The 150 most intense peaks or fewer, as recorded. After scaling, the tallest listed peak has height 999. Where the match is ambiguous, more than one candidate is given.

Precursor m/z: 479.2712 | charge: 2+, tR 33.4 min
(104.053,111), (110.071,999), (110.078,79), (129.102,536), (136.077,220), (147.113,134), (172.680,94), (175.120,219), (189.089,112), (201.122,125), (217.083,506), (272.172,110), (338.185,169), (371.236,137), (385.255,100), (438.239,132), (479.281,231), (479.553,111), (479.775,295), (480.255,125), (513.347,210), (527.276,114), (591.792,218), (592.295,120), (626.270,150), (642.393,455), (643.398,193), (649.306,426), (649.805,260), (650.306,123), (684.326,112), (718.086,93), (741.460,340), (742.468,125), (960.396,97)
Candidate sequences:
  SEVEKLPR [99%]
Formula: C41H72N12O14
Calculated monoisotopic mass: 956.5291 Da
Bonds covered: 6 of 7
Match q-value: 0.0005
Protein: Serine/threonine-protein kinase 10 (Stk10, O55098)
Stretches of unproven order: S1-E2
Assignments: 217.083 b2; 642.393 y5; 741.460 y6; 175.120 y1; 513.347 y4; 643.398 y5 M+1; 371.236 y6++; 742.468 y6 M+1; 189.089 a2; 272.172 y2; 385.255 y3

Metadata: Material from Mus musculus was analysed. Digestion enzyme: trypsin. The spectra come from Orbitrap Exploris 480, and fragmentation was by HCD.